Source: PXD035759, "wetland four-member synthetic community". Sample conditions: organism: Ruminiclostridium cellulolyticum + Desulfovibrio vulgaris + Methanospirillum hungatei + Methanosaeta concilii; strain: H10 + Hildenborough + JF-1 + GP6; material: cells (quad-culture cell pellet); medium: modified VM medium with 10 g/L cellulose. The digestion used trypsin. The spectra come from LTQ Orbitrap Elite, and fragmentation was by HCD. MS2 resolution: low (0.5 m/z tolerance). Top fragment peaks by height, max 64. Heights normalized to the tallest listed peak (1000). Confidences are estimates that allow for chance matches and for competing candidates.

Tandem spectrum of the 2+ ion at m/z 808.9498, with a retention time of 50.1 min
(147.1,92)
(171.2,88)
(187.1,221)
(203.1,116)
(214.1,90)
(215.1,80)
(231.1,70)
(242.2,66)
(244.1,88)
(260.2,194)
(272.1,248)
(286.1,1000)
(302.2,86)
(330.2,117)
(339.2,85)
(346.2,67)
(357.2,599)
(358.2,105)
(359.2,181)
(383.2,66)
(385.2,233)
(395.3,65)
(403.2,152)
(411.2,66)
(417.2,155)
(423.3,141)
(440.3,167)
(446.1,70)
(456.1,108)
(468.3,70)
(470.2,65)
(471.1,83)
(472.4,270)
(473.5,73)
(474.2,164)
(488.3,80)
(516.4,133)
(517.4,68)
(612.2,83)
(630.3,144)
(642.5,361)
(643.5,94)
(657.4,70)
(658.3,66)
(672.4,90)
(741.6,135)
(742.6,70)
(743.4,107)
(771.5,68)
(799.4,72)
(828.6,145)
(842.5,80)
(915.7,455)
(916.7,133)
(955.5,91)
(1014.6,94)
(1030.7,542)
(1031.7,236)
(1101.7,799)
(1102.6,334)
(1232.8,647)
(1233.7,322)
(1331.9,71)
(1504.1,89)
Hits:
1. IGDVMADSSVGILVLK | 99%
PTMs: none; Precursor error: -0.3 ppm; Intensity explained: 67%; Bond coverage: 13 of 15; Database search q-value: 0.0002; Protein match: A-type ATP synthase subunit F (atpF, F4BZ03); Species: Methanothrix soehngenii; Measured neutral mass: 1615.885 Da
Peak identities: 147.1 (y1) | 171.2 (b2) | 242.2 (y2-18) | 260.2 (y2) | 286.1 (b3) | 357.2 (a4) | 359.2 (y3) | 385.2 (b4) | 472.4 (y4) | 473.5 (y4 M+1) | 488.3 (a5) | 642.5 (y6) | 643.5 (y6 M+1) | 657.4 (y13-18^2+) | 741.6 (y7) | 742.6 (y7 M+1) | 743.4 (y15-18^2+) | 771.5 (b8-18) | 828.6 (y8) | 915.7 (y9) | 916.7 (y9 M+1) | 1030.7 (y10) | 1031.7 (y10 M+1) | 1101.7 (y11) | 1102.6 (y11 M+1) | 1232.8 (y12) | 1233.7 (y12 M+1) | 1331.9 (y13)